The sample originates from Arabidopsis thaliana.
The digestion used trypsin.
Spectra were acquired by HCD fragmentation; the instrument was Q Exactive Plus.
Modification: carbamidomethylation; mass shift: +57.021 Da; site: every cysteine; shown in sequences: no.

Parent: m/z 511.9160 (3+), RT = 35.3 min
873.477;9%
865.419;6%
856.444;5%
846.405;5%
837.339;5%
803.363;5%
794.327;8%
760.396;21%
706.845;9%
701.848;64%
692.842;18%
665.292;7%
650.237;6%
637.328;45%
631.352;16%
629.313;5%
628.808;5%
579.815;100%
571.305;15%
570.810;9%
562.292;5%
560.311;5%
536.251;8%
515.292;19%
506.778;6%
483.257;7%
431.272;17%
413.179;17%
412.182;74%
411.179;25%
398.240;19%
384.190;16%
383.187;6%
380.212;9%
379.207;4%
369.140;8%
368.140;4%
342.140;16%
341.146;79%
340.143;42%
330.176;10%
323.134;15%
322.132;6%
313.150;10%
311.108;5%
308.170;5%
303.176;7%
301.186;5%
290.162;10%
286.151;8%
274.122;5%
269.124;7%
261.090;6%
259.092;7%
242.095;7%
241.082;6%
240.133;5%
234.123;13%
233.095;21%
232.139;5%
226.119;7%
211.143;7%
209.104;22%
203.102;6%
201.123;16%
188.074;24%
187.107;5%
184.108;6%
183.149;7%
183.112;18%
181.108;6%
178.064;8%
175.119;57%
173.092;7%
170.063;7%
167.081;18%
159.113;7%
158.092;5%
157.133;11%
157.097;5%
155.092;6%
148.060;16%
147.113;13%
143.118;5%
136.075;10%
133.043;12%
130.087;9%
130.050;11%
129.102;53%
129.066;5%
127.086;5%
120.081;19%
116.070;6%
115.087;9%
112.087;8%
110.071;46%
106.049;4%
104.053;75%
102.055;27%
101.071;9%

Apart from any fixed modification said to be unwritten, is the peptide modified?
No, none to report.

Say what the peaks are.
175.12: y1 +R, 303.18: y2 +Q, 431.27: y3 +K, 560.31: y4 +E, 631.35: y5 +A, 760.40: y6 +E, 873.48: y7 +I, 515.29: y8++ +R, 579.82: y9++ +E, 637.33: y10++ +D, 701.85: y11++ +E, 261.09: b2 +ME, 158.09: y1-NH3, 286.15: y2-NH3, 856.44: y7-NH3, 506.78: y8-NH3++, 570.81: y9-H2O++, 571.31: y9-NH3++, 628.81: y10-NH3++, 692.84: y11-H2O++, 322.13: b5-H2O++, 233.10: a2, 101.07: immonium Q, 102.06: immonium E, 104.05: immonium M, 112.09: immonium R-NH3, 629.31: y10-NH3++ iso1

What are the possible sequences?
MEDERIEAEKQR
Estimated confidence: 0.99
Runners-up: n/a